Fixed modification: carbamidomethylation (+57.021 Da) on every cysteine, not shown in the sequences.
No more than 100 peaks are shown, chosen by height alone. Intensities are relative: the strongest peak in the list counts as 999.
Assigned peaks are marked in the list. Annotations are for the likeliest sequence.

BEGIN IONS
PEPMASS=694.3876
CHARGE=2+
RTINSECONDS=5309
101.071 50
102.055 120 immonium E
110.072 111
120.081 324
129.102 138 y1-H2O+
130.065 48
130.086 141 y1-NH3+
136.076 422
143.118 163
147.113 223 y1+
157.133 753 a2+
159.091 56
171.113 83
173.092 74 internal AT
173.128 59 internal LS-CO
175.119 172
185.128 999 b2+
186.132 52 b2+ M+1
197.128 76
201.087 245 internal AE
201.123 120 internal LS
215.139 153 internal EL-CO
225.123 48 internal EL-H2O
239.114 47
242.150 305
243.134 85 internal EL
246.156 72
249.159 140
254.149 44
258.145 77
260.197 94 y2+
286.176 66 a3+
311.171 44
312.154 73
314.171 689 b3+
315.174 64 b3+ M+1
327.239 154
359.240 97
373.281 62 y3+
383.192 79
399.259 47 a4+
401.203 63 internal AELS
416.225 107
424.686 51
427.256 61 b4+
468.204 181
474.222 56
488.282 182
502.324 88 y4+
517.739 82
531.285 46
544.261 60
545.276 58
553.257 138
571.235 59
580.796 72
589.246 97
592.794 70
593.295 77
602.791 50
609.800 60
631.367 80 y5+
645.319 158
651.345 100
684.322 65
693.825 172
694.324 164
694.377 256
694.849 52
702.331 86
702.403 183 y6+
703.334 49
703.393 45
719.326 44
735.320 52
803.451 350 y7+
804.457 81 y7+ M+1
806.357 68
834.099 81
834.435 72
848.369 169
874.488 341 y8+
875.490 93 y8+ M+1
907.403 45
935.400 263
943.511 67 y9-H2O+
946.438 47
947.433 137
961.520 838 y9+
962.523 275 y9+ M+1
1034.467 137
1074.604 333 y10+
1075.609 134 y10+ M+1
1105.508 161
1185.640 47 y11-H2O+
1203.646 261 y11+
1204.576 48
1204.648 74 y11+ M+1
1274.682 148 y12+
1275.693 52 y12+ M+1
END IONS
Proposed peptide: IAELSATAQ[Deamidated]EIIK
Conf.: confident
Modifications: deamidation on Q9; Chemical formula: C61H106N14O22; Calculated monoisotopic mass: 1386.7606 Da; Backbone bonds with an ion: 12 of 12; Protein's organism: Homo sapiens; Neutral mass: 1386.761 Da; Order not fixed by the main ion series: none

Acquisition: The sample was sourced from Homo sapiens. Protease used: trypsin. Precursor fragmentation: HCD.